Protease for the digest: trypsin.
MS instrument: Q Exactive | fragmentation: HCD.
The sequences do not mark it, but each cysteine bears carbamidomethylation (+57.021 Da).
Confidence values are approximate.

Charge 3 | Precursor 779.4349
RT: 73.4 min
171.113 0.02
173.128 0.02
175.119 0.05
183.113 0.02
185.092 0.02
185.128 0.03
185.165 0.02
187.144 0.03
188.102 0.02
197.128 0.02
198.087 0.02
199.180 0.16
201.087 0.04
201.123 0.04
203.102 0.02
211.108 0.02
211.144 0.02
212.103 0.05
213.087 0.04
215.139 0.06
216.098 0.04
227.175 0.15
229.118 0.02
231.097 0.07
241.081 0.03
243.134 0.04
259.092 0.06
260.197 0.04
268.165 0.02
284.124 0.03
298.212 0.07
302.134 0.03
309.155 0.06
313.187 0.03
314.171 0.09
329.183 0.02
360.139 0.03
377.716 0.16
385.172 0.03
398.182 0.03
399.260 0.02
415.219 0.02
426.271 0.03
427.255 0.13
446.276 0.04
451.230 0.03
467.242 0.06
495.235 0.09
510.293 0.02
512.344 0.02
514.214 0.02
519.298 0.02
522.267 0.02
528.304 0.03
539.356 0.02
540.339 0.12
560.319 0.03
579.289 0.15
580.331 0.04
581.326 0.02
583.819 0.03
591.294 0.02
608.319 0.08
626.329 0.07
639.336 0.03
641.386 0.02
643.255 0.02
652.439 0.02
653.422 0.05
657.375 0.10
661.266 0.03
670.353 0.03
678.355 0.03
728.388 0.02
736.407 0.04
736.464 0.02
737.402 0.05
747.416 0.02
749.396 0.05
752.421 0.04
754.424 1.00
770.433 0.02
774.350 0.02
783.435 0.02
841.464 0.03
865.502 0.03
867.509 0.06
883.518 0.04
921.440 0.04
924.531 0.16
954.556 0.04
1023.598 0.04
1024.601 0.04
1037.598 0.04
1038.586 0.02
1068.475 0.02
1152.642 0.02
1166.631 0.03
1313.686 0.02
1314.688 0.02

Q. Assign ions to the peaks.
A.
mz,ion
260.197,y2 +IK
446.276,y3 +W
560.319,y4 +N
657.375,y5 +P
754.424,y6 +P
377.716,y6^2
867.509,y7 +I
924.531,y8 +G
1023.598,y9 +V
1152.642,y10 +E
227.175,b2 +IL
298.212,b3 +A
427.255,b4 +Q(deam)
540.339,b5 +I
653.422,b6 +I
883.518,b8 +TE
954.556,b9 +A
1313.686,b12 +TEE
737.402,y6-17
736.464,b7-18
865.502,b8-18
1166.631,b11-18
199.180,a2
399.260,a4
512.344,a5
171.113,int. GI
185.128,int. LA
187.144,int. IT-28
197.128,int. IT-18
201.087,int. AQ(deam)
201.123,int. EV-28
203.102,int. TE-28
211.108,int. EV-18
211.144,int. IP
212.103,int. PN
213.087,int. TE-18
215.139,int. IT
229.118,int. EV
231.097,int. TE
241.081,int. EE-18
243.134,int. Q(deam)I
259.092,int. EE
268.165,int. GIP
284.124,int. TEA-18
302.134,int. TEA
309.155,int. PPN
314.171,int. LAQ(deam)
360.139,int. TEE
398.182,int. PNW
415.219,int. ITEA
495.235,int. PPNW
608.319,int. PPNWI
1024.601,y9 isotope
1314.688,b12 isotope

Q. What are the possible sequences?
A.
1. ILAQ(deam)IITEATEEVGIPPNWIK: 98%

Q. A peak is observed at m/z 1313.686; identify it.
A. The identity of the m/z 1313.686 peak is b12: the first 12 residues (ILAQIITEATEE), charge 1+.

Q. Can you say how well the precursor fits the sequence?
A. The calculated value is m/z 779.4298, and the resulting error is +6.6 ppm.